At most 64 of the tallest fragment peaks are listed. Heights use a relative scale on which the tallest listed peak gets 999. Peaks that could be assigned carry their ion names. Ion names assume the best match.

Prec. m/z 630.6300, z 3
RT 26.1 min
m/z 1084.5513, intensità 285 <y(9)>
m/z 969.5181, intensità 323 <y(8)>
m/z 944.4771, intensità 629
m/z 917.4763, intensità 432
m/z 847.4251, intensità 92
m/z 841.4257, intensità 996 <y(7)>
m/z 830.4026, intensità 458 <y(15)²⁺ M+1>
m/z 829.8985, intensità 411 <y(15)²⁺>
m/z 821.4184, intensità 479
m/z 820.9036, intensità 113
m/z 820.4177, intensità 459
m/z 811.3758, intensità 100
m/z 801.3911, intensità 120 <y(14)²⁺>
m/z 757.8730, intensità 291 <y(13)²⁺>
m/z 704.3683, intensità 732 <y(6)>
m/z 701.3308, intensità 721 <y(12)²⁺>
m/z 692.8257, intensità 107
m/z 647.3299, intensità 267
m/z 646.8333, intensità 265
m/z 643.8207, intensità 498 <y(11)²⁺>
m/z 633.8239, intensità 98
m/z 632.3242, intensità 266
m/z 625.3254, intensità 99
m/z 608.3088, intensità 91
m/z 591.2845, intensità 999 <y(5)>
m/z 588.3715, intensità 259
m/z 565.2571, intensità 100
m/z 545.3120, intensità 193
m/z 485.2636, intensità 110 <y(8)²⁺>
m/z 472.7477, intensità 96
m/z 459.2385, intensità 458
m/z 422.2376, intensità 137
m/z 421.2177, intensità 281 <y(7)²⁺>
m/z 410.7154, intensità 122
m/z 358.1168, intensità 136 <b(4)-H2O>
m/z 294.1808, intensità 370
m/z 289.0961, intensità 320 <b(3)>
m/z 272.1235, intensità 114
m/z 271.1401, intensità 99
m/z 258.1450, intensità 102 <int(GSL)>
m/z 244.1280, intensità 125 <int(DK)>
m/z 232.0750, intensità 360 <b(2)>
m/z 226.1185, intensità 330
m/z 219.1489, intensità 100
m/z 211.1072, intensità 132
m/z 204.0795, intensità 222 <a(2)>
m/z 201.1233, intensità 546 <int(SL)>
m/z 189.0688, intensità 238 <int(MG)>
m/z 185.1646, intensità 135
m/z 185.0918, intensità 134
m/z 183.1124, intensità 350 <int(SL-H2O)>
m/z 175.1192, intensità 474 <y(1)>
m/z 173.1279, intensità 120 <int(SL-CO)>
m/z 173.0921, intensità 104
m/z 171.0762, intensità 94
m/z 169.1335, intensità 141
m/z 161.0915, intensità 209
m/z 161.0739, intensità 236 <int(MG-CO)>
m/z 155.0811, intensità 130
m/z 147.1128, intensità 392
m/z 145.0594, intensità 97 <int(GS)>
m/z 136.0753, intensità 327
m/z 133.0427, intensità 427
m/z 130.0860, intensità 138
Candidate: (carb)-GMGSLDAMDKHLSSQNR (90%)
Mods: carbamylation on the N-terminus | Molecular formula: C74H124N26O28S2 | Error: +8.6 ppm | Taxon: Homo sapiens | Order taken from the database: G1-M2, A7-M8, S13-N16

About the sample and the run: Sample species: Homo sapiens. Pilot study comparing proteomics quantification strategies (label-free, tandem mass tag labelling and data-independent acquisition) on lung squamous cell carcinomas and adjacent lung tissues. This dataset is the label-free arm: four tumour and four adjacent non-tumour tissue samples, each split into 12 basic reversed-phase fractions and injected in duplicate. Experimental condition: material: lung tissue; clinical group: lung squamous cell carcinoma tumor; method: label-free LC-MS/MS, Q Exactive, basic reversed-phase fractionation; fraction: bRPLC fraction 04. Enzyme: trypsin. MS2 fragmentation method: HCD.